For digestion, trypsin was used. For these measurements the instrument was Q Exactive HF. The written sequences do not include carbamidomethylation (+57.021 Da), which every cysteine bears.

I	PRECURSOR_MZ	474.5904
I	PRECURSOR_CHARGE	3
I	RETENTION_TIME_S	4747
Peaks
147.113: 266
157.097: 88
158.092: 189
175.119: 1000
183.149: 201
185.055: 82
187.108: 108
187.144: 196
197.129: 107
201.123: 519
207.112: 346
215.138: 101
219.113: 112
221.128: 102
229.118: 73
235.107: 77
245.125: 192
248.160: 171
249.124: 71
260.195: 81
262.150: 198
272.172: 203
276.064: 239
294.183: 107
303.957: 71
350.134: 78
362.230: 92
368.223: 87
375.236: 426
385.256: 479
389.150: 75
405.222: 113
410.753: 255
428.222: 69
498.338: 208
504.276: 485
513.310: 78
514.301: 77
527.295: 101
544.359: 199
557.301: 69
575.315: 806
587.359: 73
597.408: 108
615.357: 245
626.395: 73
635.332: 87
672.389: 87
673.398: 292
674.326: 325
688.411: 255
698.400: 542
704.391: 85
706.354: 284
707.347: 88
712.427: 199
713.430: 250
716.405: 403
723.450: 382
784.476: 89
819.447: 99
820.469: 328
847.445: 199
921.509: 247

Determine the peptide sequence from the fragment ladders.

The neutral mass of the precursor (m/z 474.5904, 3+) is 1420.749 Da.

y series read C-terminus first; origin at water plus a proton (19.018):
y1 175.119: +156.101 = R
y2 262.150: +87.031 = S
y3 375.236: +113.086 = L/I
y4 504.276: +129.040 = E
y5 575.315: +71.039 = A
y6 706.354: +131.039 = M
What is left from the last y ion to MH+: 715.40 = a gap of unknown composition

b series, N-terminal residue first, counted from a proton (1.007):
b2 249.124: +248.117 = perhaps F + T (order unknown)
b3 405.222: +156.098 = R
b5 615.357: +210.135 = perhaps L/I + P (order unknown)
b6 716.405: +101.048 = T
b7 847.445: +131.040 = M

Reading, N- to C-terminus: <gap 248.117>R<gap 210.135>TMAELSR (unresolved stretches are given as masses). Any L could be I.

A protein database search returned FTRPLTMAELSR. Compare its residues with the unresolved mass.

248.117: FT, 248.116 by calculation
210.135: PL, 210.137 by calculation
The whole peptide comes to 1420.750 Da, against 1420.749 measured.

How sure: secure, 99%
Explained peaks: y1 (175.119), y5 (575.315), b6-H2O (698.400), y4 (504.276), y3 (375.236), b6 (716.405), y6 (706.354), a6 (688.411), b5 (615.357), b7 (847.445), y2 (262.150), y2-NH3 (245.125), y1-NH3 (158.092), b3 (405.222), a2 (221.128), a7 (819.447), b2 (249.124), y5-H2O (557.301)